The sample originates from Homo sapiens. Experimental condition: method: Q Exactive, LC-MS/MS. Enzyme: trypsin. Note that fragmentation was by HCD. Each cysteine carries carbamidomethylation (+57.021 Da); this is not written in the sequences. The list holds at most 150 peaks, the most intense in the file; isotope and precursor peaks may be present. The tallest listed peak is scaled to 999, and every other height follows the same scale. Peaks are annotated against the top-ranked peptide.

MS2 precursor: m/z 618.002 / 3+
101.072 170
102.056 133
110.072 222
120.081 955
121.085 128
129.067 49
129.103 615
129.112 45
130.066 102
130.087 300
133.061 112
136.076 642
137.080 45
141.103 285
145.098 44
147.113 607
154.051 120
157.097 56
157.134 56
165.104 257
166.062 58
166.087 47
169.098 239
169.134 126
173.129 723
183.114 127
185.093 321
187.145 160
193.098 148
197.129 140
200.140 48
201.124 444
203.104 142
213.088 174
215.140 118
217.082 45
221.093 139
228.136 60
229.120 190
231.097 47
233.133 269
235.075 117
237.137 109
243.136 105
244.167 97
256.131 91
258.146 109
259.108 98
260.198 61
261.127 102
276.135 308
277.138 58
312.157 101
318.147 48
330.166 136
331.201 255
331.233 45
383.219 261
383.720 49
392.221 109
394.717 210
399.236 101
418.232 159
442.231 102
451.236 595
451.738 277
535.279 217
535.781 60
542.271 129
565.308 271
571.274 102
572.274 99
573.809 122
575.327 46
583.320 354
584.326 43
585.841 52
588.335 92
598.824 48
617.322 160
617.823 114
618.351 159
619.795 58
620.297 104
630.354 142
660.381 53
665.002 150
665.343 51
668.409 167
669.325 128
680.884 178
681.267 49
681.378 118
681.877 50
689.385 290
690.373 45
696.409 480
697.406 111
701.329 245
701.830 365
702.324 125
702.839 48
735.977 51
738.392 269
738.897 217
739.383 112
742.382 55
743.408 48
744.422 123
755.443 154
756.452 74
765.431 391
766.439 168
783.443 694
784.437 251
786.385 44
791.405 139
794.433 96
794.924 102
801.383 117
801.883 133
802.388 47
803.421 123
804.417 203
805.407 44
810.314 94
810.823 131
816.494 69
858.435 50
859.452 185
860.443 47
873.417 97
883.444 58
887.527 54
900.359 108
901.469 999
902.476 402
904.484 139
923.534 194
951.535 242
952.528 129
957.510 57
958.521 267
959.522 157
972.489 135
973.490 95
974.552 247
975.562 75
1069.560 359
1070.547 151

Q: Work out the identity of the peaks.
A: y1+ 147.113 | y3+ 331.201 | y4+ 418.232 | y6+ 588.335 | y7+ 689.385 | y8+ 804.417 | y9+ 901.469 | y9++ 451.236 | y10+ 972.489 | y11+ 1069.560 | y11++ 535.279 | b3+ 399.236 | b5+ 583.320 | b6+ 696.409 | b7+ 783.443 | b7++ 392.221 | b9+ 951.535 | y1-H2O+ 129.103 | y1-NH3+ 130.087 | y3-H2O++ 157.097 | y9-H2O+ 883.444 | y9-H2O++ 442.231 | b5-H2O+ 565.308 | b7-H2O+ 765.431 | b7-H2O++ 383.219 | a1+ 129.112 | a6+ 668.409 | a7+ 755.443 | a9+ 923.534 | int(SPA) 256.131 | int(GLS) 258.146 | int(PDTGLS) 571.274 | E immonium 102.056 | b7-H2O++ 13C 383.720 | y9++ 13C 451.738 | y11++ 13C 535.781 | b5+ 13C 584.326 | b6+ 13C 697.406 | a7+ 13C 756.452 | b7-H2O+ 13C 766.439 | y9+ 13C 902.476 | y10+ 13C 973.490

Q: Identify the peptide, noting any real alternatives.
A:
1. RELPSLSPAPDTGLSPSK | near certain